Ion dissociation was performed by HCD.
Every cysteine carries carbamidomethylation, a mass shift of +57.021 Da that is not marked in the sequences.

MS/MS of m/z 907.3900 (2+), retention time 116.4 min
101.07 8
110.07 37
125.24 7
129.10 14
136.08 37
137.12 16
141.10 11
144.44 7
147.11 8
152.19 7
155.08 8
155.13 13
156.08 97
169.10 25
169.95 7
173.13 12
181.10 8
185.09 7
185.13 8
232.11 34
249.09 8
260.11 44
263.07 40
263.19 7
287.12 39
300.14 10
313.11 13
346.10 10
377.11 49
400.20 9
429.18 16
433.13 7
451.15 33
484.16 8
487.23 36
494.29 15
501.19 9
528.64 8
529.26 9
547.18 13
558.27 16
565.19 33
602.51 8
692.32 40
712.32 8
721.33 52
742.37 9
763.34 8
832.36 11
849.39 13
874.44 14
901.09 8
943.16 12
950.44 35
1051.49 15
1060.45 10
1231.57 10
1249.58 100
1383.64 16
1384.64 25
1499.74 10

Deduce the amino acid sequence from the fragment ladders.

From precursor m/z 907.3900 and charge 2+, the neutral mass comes to 1812.765 Da.

y ions read from the C-terminal end; the starting point is water plus a proton (19.018):
y1 156.08: +137.06 = H
y2 287.12: +131.04 = M
y3 400.20: +113.08 = L/I
y4 487.23: +87.03 = S
y5 558.27: +71.04 = A
y6 721.33: +163.06 = Y
y7 849.39: +128.06 = Q
y8 950.44: +101.05 = T
y9 1051.49: +101.05 = T
y11 1249.58: +198.09 = a gap consistent with P + T
Last y -> MH+ (whole peptide): 564.19 = a stretch of undetermined residues

Reading from the N-terminal end, the b series starts at a proton (1.007):
b? 451.15: +450.14 = a stretch of undetermined residues
b? 565.19: +114.04 = N

Sequence with mass gaps: (450.14 Da)N(198.09 Da)TTQYASLMH. L = Leu or Ile.

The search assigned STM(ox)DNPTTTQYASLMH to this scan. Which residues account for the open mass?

- STM(ox)D: calculated 450.142, observed 450.14
- PT: calculated 198.100, observed 198.09
Calculated mass 1812.766 Da; observed 1812.765 Da.

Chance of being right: 99%
Assignments: immonium Q at 101.07, immonium H at 110.07, immonium Y at 136.08, y1 at 156.08, int TM(ox) at 249.09, int M(ox)D at 263.07, y2 at 287.12, int M(ox)DN at 377.11, y3 at 400.20, b4-H2O at 433.13, b4 at 451.15, y4 at 487.23, b5-CH4SO at 501.19, int PTTTQ at 529.26, b5-H2O at 547.18, y5 at 558.27, b5 at 565.19, int PTTTQY at 692.32, y6 at 721.33, y7-NH3 at 832.36, y7 at 849.39, y8 at 950.44, y9 at 1051.49, y11-H2O at 1231.57, y11 at 1249.58